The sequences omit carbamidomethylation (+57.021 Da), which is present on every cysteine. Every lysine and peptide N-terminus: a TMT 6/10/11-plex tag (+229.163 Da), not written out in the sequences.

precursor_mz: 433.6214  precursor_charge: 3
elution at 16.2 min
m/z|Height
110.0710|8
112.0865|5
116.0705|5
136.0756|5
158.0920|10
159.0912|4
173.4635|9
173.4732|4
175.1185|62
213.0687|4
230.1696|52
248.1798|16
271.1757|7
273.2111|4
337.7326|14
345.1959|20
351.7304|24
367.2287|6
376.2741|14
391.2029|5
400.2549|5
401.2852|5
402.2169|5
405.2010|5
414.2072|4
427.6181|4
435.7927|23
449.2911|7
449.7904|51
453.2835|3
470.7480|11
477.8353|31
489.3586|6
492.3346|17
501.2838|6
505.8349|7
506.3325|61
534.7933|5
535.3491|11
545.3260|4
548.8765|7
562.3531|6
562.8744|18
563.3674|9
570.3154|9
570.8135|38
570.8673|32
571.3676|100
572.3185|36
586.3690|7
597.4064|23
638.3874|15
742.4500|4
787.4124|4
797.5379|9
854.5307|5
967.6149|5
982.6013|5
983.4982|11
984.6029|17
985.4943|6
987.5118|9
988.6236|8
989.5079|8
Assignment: DKPVLLR
Match probability: 0.99
Molecular formula: C54[13C]8H109N13[15N]2O14
Calculated monoisotopic mass: 1297.8488 Da
Share of listed intensity explained: 40%
Ion assignments: immonium R-NH3 = 112.0865; y1-NH3 = 158.0920; y1 = 175.1185; tag ion = 230.1696; y2-NH3 = 271.1757; b1 = 345.1959; b2++ = 351.7304; b3++ = 400.2549; y3 = 401.2852; precursor-H2O+++ = 427.6181; b4++ = 449.7904; y6++ = 477.8353; b5++ = 506.3325; b6++ = 562.8744; y5 = 597.4064

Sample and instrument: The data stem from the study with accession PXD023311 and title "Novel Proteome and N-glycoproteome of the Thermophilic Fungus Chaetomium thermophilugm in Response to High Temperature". This sample is of Thermochaetoides thermophila origin. Experimental condition: strain: CGMCC 3.17990; material: mycelium; medium: CCM medium; time: 3 days growth; temperature: 30, 50 and 55 °C mixed in one TMT set; fraction: 2. Enzyme: trypsin. Instrument: Q Exactive Plus (fragmentation by HCD).